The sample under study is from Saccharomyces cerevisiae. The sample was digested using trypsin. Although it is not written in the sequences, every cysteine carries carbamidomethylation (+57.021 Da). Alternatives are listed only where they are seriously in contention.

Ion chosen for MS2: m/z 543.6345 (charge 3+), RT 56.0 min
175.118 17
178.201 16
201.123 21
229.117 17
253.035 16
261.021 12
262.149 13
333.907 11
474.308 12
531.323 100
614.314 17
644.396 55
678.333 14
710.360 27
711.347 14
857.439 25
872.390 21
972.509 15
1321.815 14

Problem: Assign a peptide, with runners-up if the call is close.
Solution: [+42.0106]-SDKIQEEILGLVSR - confident

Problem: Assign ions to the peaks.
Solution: 175.118: y1, 262.149: y2, 474.308: y4, 531.323: y5, 644.396: y6, 614.314: b5, 872.390: b7

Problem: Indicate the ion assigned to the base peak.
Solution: The peak at m/z 531.323 comes from y5, that is, the last 5 residues (GLVSR), charge 1+.